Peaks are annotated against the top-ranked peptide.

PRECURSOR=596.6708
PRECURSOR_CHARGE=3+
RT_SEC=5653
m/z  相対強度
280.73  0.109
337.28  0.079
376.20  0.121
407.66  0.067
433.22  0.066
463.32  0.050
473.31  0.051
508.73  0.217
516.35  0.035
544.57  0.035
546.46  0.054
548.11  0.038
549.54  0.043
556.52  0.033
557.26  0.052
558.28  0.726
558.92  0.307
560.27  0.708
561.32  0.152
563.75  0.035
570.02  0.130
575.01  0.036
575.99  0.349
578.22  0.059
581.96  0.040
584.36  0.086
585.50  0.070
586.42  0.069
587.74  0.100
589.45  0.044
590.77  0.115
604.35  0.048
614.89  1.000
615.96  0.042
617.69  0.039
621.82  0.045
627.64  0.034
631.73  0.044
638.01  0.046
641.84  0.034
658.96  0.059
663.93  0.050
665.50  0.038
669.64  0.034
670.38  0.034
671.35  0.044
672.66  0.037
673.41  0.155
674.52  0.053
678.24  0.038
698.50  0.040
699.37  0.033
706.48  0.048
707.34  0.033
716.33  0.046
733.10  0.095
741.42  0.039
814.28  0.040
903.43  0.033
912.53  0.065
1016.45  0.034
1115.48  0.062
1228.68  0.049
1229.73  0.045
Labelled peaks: 376.20: y1+, 463.32: y2+, 560.27: y3+, 280.73: y3++, 673.41: y4+, 903.43: b6+, 1016.45: b7+, 508.73: b7++, 1115.48: b8+, 558.28: b8++, 1228.68: b9+, 614.89: b9++, 590.77: prec-H2O+++, 561.32: y3+ M+1, 674.52: y4+ M+1, 1229.73: b9+ M+1
Top candidate: [+229.1629]-APDM[+15.9949]DQLVLPSK[+229.1629]
Estimated confidence: very high
Modified residues: a TMT 6/10/11-plex tag on the N-terminus, oxidation on M4 and a TMT 6/10/11-plex tag on K12 | Chemical formula: C73[13C]8H136N16[15N]2O24S | Explained intensity: 55% | Cleavages seen: 6 of 11 | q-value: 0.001 | Taxon: Homo sapiens | Order taken from the database: A1-Q6

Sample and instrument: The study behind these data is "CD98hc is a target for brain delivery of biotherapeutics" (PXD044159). In terms of species, the sample is from Homo sapiens. Peptides were produced with trypsin as the protease. Run on Orbitrap Fusion, fragmented with CID. Fragment tolerance: 0.5 m/z.